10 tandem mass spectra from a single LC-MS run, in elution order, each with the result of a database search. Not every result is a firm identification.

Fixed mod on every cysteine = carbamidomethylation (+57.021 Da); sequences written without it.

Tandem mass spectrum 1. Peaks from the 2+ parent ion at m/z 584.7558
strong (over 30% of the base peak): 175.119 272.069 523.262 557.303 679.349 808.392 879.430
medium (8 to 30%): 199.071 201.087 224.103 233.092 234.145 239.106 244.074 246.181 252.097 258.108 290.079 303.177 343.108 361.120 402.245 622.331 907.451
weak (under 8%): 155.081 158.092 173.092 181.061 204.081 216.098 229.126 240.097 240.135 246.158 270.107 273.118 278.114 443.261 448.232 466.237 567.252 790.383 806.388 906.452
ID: ECAEGVGGYAR (0.99)
Mods: only the fixed ones
Backbone bonds with an ion: 8 of 10
Order not fixed by the main ion series: E1-C2, G8-Y9
Fragment annotation:
- 158.092: y1-NH3
- 173.092: AE-CO internal
- 175.119: y1
- 201.087: AE internal
- 229.126: y2-NH3
- 240.097: AEG-H2O internal
- 246.158: y2
- 258.108: AEG internal
- 272.069: b2-H2O
- 278.114: GGY internal
- 290.079: b2
- 343.108: b3-H2O
- 361.120: b3
- 448.232: y4-H2O
- 466.237: y4
- 523.262: y5
- 622.331: y6
- 679.349: y7
- 790.383: y8-H2O
- 808.392: y8
- 879.430: y9

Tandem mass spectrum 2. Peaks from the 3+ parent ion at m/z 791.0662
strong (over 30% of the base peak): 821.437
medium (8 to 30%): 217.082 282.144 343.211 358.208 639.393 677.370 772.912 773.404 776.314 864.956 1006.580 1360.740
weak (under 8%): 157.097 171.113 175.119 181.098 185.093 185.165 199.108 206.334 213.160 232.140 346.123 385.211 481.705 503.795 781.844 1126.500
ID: SEEPTVSPPSPEQPAAQPAKPAR (0.90)
Mods: none
Backbone bonds with an ion: 10 of 22
Order not fixed by the main ion series: S1-E2, P4-V6, P9-S10, P11-Q13, P14-Q17, P18-K20, P21-A22
Fragment annotation:
- 157.097: SP-CO internal
- 171.113: PT-CO internal
- 175.119: y1
- 181.098: PT-H2O internal
- 185.093: SP internal
- 199.108: PT internal
- 217.082: b2
- 282.144: SPP internal
- 343.211: y3
- 346.123: b3
- 385.211: PTVS internal
- 503.795: y10(2+)
- 639.393: y6
- 772.912: y15(2+)
- 821.437: y16(2+)
- 864.956: y17(2+)
- 1006.580: y10
- 1360.740: y13

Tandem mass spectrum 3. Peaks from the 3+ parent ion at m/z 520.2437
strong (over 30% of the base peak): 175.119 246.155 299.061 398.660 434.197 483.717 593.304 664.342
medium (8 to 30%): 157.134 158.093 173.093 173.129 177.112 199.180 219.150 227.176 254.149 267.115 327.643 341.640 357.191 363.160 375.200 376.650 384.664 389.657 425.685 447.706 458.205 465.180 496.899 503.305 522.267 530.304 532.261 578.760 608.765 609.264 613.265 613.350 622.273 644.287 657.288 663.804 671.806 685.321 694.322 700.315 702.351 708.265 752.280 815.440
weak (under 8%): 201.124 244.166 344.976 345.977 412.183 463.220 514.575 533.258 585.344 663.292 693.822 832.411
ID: ATVATAENVAAFEAR with a calcium ion in place of two protons (+37.947 Da); the site is not settled (0.90)
Fragment annotation:
- 158.093: y1-NH3
- 173.093: b2
- 175.119: y1
- 244.166: a3
- 246.155: y2
- 254.149: b3-H2O
- 357.191: y3-H2O
- 375.200: y3
- 514.575: parent-NH3(3+)
- 522.267: y4
- 593.304: y5
- 608.765: y11(2+)
- 609.264: y11(2+)+i
- 644.287: y12(2+)
- 664.342: y6
- 693.822: y13(2+)
- 694.322: y13(2+)+i

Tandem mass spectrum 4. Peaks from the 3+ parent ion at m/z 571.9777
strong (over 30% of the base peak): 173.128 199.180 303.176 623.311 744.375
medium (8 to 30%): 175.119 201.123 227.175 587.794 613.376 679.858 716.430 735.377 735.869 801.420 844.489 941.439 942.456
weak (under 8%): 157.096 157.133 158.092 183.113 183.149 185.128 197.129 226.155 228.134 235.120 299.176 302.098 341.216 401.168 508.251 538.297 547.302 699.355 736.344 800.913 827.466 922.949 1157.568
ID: LIEIAPSPQLTPEQR, carrying a sodium ion in place of a proton (+21.982 Da) at an undetermined site (0.90)
Fragment annotation:
- 157.133: IA-CO internal
- 158.092: y1-NH3
- 175.119: y1
- 185.128: IA internal
- 199.180: a2
- 227.175: b2
- 303.176: y2
- 587.794: y10(2+)
- 623.311: y11(2+)
- 679.858: y12(2+)
- 735.377: y13-H2O(2+)
- 735.869: y13-NH3(2+)
- 744.375: y13(2+)
- 800.913: y14(2+)
- 801.420: y14(2+)+i

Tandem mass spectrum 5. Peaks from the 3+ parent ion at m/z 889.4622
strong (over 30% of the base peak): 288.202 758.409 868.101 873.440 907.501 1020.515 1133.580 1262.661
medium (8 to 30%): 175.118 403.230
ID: GPEGRPSILPTNANQLFDGQAVDLR selected as M+1 (0.90)
Mods: none
Backbone bonds with an ion: 8 of 24
Order not fixed by the main ion series: G1-L9, P10-Q15, G19-V22
Fragment annotation:
- 175.118: y1
- 288.202: y2
- 403.230: y3
- 758.409: y7
- 873.440: y8
- 907.501: b9
- 1020.515: y9
- 1133.580: y10

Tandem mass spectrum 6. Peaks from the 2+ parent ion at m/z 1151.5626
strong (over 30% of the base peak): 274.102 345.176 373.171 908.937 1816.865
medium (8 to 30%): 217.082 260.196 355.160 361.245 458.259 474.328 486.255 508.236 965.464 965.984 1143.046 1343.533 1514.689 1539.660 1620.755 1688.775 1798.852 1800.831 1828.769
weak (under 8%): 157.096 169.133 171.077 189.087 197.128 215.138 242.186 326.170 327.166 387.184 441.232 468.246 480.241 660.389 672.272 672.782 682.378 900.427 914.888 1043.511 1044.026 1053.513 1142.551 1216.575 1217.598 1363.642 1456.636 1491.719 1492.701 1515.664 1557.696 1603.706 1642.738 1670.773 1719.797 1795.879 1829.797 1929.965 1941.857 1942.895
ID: no peptide assigned

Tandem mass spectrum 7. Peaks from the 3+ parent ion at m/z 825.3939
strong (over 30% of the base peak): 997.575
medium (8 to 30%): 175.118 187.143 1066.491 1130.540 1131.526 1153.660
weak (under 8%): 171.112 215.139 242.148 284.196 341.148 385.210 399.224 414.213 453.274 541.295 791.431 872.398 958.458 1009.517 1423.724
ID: TIQTDTNEAVISMEQTTSEVVR and a sodium ion in place of a proton (+21.982 Da), position not fixed by the fragments (0.40)
Fragment annotation:
- 175.118: y1
- 187.143: a2
- 215.139: b2
- 284.196: AVI internal
- 791.431: y7
- 958.458: y17(2+)
- 1066.491: y19(2+)
- 1130.540: y20(2+)

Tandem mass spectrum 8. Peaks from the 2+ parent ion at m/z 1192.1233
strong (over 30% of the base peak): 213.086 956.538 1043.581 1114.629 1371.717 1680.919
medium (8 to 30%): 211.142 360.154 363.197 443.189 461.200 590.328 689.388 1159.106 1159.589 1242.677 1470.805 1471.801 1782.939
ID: ELPDFTPLVEQASPAVVNISTR (0.90)
Mods: none
Backbone bonds with an ion: 10 of 21
Order not fixed by the main ion series: E1-T6, P7-L8, P14-V16, N18-I19, S20-R22
Fragment annotation:
- 211.142: LP internal
- 213.086: PD internal
- 360.154: PDF internal
- 363.197: y3
- 461.200: PDFT internal
- 590.328: y5
- 689.388: y6
- 956.538: y9
- 1043.581: y10
- 1114.629: y11
- 1242.677: y12
- 1371.717: y13
- 1470.805: y14
- 1471.801: y14+i
- 1680.919: y16

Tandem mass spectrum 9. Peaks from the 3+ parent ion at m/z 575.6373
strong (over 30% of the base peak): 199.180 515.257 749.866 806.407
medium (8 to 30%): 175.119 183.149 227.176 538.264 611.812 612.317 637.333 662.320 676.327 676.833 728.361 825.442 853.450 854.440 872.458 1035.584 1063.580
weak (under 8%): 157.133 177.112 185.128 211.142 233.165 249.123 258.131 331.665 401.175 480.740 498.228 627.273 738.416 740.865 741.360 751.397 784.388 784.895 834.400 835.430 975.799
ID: ILFENLTPLFPNER with a sodium ion in place of a proton (+21.982 Da); the site is not settled (0.90)
Fragment annotation:
- 175.119: y1
- 183.149: PL-CO internal
- 199.180: a2
- 211.142: PL internal
- 227.176: b2
- 249.123: y4-H2O(2+)
- 258.131: y4(2+)
- 331.665: y5(2+)
- 401.175: y3-NH3
- 498.228: y4-NH3
- 515.257: y4
- 662.320: y5
- 676.327: y11(2+)
- 676.833: y11(2+)+i
- 740.865: y12-H2O(2+)
- 741.360: y12-NH3(2+)
- 749.866: y12(2+)
- 806.407: y13(2+)
- 825.442: a7
- 835.430: b7-H2O
- 853.450: b7
- 854.440: y7-H2O
- 872.458: y7
- 1035.584: a9
- 1063.580: b9

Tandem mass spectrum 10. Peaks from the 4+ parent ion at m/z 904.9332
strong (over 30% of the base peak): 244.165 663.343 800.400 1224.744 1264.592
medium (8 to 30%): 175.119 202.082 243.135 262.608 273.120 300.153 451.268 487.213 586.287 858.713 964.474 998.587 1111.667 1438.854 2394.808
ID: ELGIEHGLMTTIHAYTNDQNLSDVYHPDLYR selected as M+1 (0.50) or ELGIEHGLMTTIHAYTN(deam)DQNLSDVYHPDLYR (0.05)
The extra dalton could be deamidation or an isotope peak.
Fragment annotation for the first candidate:
- 175.119: y1
- 243.135: b2
- 300.153: b3
- 451.268: y3
- 663.343: y5
- 800.400: y6
- 1264.592: y10

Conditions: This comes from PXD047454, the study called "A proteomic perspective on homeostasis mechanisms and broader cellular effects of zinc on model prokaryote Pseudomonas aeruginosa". The origin of the sample is Pseudomonas aeruginosa PAO1. Sample conditions: material: cells; medium: M9 minimal medium; time: 16 h (mid-log phase). Protease used: trypsin. Acquisition was done on Q Exactive.